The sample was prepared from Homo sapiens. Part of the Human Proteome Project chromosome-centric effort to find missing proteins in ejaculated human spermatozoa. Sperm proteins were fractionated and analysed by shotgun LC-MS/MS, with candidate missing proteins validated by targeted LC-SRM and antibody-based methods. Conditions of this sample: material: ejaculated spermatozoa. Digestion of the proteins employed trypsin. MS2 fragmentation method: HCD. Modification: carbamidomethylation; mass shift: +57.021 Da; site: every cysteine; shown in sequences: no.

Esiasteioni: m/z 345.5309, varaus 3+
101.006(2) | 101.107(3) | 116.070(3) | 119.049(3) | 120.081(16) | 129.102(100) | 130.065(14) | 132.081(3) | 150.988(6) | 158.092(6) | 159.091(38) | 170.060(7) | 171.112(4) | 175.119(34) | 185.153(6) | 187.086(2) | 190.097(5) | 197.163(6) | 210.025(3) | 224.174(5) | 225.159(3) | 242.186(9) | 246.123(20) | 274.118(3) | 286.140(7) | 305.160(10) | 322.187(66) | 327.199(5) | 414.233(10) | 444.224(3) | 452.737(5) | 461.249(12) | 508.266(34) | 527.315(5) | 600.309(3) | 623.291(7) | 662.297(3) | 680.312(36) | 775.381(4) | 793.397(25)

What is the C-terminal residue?
That is arginine (R).

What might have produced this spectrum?
LKLGDWFR [99%]

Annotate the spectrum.
101.107 → immonium K
120.081 → immonium F
158.092 → y1-NH3
159.091 → immonium W
171.112 → LG internal
175.119 → y1
224.174 → b2-H2O
225.159 → b2-NH3
242.186 → b2
246.123 → y3-NH3²⁺
286.140 → LGD internal
305.160 → y2-NH3
322.187 → y2
414.233 → KLGD internal
452.737 → y7-NH3²⁺
461.249 → y7²⁺
508.266 → y3
527.315 → b5
623.291 → y4
662.297 → y5-H2O
680.312 → y5
775.381 → y6-H2O
793.397 → y6